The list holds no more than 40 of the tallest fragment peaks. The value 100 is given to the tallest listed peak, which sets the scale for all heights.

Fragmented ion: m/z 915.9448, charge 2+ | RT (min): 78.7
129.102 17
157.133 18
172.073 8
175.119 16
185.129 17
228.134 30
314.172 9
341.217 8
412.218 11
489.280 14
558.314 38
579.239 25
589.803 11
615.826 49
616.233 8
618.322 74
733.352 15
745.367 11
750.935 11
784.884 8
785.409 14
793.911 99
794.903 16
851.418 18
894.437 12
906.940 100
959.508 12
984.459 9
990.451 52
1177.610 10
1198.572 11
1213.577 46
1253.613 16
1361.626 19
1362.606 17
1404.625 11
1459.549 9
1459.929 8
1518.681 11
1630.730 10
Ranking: {"EDQLDDRLIDENTVR": "99%"}
Modified residues: none; Calculated mass: 1829.8755 Da; Share of listed intensity explained: 55%; Cleavages seen: 9 of 14; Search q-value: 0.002; Measured neutral mass: 1829.875 Da; Stretches of unproven order: Q3-D5, N12-V14
Fragment assignments:
* 175.119 = y1
* 489.280 = y4
* 558.314 = y9++
* 615.826 = y10++
* 618.322 = y5
* 733.352 = y6
* 785.409 = y13-NH3++
* 793.911 = y13++
* 851.418 = y14++
* 906.940 = parent-H2O++
* 959.508 = y8
* 1213.577 = b10

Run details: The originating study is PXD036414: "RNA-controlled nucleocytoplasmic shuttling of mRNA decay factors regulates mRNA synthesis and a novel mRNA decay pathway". Material from Saccharomyces cerevisiae was analysed. Conditions of this sample: treatment: anti-FLAG pull-down (bait Xrn1-FLAG); extract: SDS-PAGE in-gel tryptic digest. The proteins had been digested by trypsin. Measured on Q Exactive (HCD).